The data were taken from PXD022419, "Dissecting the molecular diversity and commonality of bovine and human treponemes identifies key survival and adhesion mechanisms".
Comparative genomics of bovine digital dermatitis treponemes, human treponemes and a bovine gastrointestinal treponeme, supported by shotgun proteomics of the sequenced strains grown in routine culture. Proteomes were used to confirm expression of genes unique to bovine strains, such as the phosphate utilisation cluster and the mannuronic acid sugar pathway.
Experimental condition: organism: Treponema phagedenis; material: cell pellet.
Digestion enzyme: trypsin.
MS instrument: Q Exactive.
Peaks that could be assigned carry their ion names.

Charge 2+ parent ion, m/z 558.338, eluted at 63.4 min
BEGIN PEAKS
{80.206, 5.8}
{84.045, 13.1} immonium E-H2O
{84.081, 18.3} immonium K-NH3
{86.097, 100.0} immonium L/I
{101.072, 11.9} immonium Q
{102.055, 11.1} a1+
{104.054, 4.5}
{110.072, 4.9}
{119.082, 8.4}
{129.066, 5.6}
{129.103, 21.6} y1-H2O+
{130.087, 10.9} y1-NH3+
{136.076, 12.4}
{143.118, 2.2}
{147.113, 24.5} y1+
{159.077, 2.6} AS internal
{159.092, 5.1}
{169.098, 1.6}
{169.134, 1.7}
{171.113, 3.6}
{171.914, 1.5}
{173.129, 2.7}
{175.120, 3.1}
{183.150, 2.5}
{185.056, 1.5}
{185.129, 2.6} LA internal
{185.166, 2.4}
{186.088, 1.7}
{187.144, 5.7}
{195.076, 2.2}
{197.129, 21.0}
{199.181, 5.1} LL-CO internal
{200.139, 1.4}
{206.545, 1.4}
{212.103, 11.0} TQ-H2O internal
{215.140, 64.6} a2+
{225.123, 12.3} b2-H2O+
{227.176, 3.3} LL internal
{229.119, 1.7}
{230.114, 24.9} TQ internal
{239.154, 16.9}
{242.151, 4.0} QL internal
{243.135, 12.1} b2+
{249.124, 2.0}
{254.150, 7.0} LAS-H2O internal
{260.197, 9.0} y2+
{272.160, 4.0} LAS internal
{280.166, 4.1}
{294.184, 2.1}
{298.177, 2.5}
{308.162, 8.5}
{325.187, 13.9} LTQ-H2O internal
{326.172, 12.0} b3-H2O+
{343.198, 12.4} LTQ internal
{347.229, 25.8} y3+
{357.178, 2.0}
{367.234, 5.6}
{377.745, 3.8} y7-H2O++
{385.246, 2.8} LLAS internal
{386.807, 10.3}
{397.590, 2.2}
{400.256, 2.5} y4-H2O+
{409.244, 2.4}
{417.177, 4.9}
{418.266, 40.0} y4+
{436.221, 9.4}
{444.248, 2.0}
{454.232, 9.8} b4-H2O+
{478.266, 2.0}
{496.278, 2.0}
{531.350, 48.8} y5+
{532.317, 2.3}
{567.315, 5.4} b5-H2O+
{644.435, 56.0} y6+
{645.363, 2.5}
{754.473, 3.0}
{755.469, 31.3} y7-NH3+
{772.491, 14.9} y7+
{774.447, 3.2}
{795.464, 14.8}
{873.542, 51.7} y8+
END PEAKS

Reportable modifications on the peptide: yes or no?
The answer is no.

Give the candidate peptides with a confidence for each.
- ELTQLLASLK (99%)

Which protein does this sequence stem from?
Putative 5'-nucleotidase (TPHV1_50079, A0A0B7GVV9, Treponema phagedenis), residues 343 to 352; the same sequence is also encoded elsewhere (other genes: 1).

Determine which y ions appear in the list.
y1, y2, y3, y4, y5, y6, y7 and y8.

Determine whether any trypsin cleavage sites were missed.
Zero.

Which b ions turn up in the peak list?
b2.